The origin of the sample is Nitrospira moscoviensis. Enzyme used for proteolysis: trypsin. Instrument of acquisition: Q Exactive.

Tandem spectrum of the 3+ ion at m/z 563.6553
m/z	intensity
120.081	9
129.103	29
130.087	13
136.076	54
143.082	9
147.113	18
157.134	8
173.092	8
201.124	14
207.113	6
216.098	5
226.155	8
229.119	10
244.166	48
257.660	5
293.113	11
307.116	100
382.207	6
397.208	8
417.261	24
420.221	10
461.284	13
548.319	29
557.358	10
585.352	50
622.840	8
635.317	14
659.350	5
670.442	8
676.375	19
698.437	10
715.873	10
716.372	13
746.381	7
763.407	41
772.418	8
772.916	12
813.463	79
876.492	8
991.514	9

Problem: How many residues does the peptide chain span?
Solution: It contains 15 residues.

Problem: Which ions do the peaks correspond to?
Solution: 147.113 -> y_1 +K, 461.284 -> y_4 +GTR, 548.319 -> y_5 +S, 676.375 -> y_6 +Q, 763.407 -> y_7 +S, 382.207 -> y_7²⁺, 876.492 -> y_8 +I, 991.514 -> y_9 +D, 417.261 -> b_3 +RIF, 257.660 -> b_4²⁺ +P, 585.352 -> b_5 +A, 698.437 -> b_6 +I, 813.463 -> b_7 +D, 129.103 -> y_1-H2O, 130.087 -> y_1-NH3, 659.350 -> y_6-NH3, 746.381 -> y_7-NH3, 557.358 -> a_5, 670.442 -> a_6, 201.124 -> internal-IS, 216.098 -> internal-SQ, 229.119 -> internal-ID, 397.208 -> internal-PAID, 120.081 -> Imm-F

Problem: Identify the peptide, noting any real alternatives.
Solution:
- RIFPAIDISQSGTRK (confidence 0.99)